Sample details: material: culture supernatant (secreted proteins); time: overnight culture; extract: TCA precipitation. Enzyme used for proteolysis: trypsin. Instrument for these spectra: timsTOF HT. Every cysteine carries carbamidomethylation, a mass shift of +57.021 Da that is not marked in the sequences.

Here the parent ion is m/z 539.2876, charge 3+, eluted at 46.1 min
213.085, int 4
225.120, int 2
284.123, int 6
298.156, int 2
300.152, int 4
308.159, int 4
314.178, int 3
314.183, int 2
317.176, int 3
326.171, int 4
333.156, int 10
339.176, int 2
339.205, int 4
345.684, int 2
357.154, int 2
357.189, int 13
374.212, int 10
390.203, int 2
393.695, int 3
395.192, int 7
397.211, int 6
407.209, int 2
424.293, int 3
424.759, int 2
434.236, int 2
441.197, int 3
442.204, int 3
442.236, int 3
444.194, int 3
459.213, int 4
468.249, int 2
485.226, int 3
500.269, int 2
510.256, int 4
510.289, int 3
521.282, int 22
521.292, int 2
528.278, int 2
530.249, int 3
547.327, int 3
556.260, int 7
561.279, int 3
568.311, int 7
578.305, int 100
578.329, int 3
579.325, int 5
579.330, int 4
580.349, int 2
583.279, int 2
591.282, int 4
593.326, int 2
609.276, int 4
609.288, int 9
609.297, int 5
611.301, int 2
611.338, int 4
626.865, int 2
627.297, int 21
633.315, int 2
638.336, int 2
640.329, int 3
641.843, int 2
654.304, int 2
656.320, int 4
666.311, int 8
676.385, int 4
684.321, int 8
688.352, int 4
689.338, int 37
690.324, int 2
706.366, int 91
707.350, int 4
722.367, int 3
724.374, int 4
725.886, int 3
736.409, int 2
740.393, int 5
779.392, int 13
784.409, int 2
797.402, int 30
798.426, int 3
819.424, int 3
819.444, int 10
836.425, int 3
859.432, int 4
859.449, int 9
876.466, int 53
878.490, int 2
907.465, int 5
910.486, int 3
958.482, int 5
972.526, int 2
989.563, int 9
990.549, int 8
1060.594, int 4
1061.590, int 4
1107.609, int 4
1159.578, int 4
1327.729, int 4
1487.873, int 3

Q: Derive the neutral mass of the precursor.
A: 1614.841 Da, calculated as (m/z − 1.00728) × 3.

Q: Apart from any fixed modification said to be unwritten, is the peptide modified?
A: None.

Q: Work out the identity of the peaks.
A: y5 = 578.305, y6 = 706.366, y8 = 876.466, y6-17 = 689.338, b8 = 797.402, y4 = 521.282, b6 = 627.297, y3-17 = 357.189, b8-18 = 779.392, int(QGF) = 333.156, y7 = 819.444, y3 = 374.212, b6-18 = 609.288, y8-17 = 859.449, y9 = 989.563, b5 = 556.260, int(DPA) = 284.123, y11(2+) = 579.325, b7 = 740.393, int(PALG) = 339.205, b3-18 = 326.171, y10 13C = 1061.590, b2-18 = 213.085, b4 = 459.213, y10 = 1060.594, b9 = 910.486, y5-17 = 561.279, b7-18 = 722.367, b4-18 = 441.197, y9-17 = 972.526

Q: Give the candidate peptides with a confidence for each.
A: ETIDPALGLQGFQAR, almost certain

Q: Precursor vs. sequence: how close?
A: m/z (calc) = 539.2861; error = +2.7 ppm.

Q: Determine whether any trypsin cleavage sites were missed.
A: No.

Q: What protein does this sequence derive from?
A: Succinate--CoA ligase [ADP-forming] subunit beta (sucC, A0A3M7L5H1), residues 156 to 170.